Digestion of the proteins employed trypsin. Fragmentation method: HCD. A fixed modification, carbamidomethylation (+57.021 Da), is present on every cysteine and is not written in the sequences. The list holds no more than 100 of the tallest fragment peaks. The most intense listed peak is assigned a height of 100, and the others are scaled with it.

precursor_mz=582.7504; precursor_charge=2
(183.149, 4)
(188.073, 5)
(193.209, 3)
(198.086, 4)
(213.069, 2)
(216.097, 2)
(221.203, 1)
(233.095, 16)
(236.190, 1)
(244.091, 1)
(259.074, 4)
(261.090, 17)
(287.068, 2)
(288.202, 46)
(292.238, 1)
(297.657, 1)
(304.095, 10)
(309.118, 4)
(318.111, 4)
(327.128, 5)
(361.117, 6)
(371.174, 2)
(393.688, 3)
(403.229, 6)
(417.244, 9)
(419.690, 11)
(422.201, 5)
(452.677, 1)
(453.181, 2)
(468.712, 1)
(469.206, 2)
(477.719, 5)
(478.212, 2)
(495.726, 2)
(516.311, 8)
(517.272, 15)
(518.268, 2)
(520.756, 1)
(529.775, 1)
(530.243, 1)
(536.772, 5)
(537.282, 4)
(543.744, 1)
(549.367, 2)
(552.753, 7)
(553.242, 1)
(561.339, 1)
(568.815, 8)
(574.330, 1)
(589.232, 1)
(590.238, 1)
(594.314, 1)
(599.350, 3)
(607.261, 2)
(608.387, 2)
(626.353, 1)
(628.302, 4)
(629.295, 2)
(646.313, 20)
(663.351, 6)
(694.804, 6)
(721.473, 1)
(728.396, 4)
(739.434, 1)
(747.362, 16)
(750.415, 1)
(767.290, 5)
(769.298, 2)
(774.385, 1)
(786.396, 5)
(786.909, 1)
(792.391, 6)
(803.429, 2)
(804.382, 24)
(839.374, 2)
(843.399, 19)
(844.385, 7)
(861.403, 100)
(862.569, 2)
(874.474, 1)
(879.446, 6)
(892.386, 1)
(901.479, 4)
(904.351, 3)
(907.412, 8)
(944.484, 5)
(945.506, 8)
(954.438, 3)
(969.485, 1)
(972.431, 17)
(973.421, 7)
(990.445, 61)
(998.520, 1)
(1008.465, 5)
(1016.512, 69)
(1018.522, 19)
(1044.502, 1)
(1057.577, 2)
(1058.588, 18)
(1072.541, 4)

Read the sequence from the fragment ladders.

Precursor at m/z 582.7504 and 2+, hence neutral mass 1163.486 Da.

Beginning at water plus a proton (19.018), read the y ions from the C-terminus:
y2 288.202: +269.184 = a gap, perhaps L/I + R
y3 403.229: +115.027 = D
y4 517.272: +114.043 = N
y5 646.313: +129.041 = E
y6 747.362: +101.049 = T
y7 804.382: +57.020 = G
y8 861.403: +57.021 = G
y9 990.445: +129.042 = E
What is left from the last y ion to MH+: 174.05 = a mass that would fit S + S

Stepping through the b ions from the N-terminus, beginning from a proton (1.007):
b(n) 304.095: +303.088 = an unread stretch
b(n) 361.117: +57.022 = G

Partial sequence: [gap 174.05]EGGTEND[gap 269.184].

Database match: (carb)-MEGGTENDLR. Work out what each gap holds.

(carb)-M accounts for the 174.05 gap (calc. 174.046).
LR accounts for the 269.184 gap (calc. 269.185).
Its calculated mass is 1163.488 Da, and the precursor gives 1163.486.

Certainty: 99%
Explained peaks: 198.086: internal-GGT-H2O, 216.097: internal-GGT, 244.091: internal-EN, 288.202: y2, 304.095: b2, 361.117: b3, 393.688: y7-H2O++, 403.229: y3, 422.201: y8-H2O++, 495.726: y9++, 517.272: y4, 628.302: y5-H2O, 646.313: y5, 747.362: y6, 804.382: y7, 843.399: y8-H2O, 844.385: y8-NH3, 861.403: y8, 972.431: y9-H2O, 973.421: y9-NH3, 990.445: y9